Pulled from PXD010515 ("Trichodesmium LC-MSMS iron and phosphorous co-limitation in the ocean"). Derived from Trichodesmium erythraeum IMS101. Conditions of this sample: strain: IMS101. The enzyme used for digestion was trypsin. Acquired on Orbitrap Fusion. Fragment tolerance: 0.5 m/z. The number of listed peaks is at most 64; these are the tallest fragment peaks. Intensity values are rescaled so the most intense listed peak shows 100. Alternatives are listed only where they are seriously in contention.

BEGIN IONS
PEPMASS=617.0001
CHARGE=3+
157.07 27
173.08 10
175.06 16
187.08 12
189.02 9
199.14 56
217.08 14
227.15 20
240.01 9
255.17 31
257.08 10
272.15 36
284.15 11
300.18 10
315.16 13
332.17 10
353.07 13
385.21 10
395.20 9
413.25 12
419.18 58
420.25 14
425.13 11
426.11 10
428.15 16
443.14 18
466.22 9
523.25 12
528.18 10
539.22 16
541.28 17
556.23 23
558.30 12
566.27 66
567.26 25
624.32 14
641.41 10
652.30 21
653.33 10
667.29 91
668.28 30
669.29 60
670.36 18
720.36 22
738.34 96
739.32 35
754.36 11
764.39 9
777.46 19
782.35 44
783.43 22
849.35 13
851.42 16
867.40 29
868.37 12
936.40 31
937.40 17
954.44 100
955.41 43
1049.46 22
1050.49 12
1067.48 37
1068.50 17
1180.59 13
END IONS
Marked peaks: y1+ +R at 175.06 | y2+ +P at 272.15 | y3+ +F at 419.18 | y4+ +F at 566.27 | y5+ +T at 667.29 | y6+ +A at 738.34 | y7+ +E at 867.40 | y8+ +S at 954.44 | y9+ +L at 1067.48 | y10+ +L at 1180.59 | b2+ +II at 227.15 | b3+ +G at 284.15 | b4+ +E at 413.25 | b5+ +Q at 541.28 | b6+ +Q at 669.29 | b7+ +L at 782.35 | b10++ +LSE at 556.23 | y1-H2O+ at 157.07 | y6-H2O+ at 720.36 | y7-H2O+ at 849.35 | y9-H2O+ at 1049.46 | b4-H2O+ at 395.20 | b5-H2O+ at 523.25 | b6-NH3+ at 652.30 | b7-H2O+ at 764.39 | a2+ at 199.14 | a4+ at 385.21 | a7+ at 754.36 | y3+ 13C at 420.25 | y4+ 13C at 567.26 | b6-NH3+ 13C at 653.33 | y5+ 13C at 668.28 | b6+ 13C at 670.36 | y6+ 13C at 739.32 | y8+ 13C at 955.41 | y9-H2O+ 13C at 1050.49 | y9+ 13C at 1068.50
Possible peptides:
1) IIGEQQLLSEATFFPR (prob. 99%)
Monoisotopic mass: 1847.9781 Da
Bond coverage: 14 of 15
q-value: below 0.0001
From protein: Amine oxidase (Tery_1383, Q115Y4)
Precursor neutral mass: 1847.978 Da
Order taken from the database: none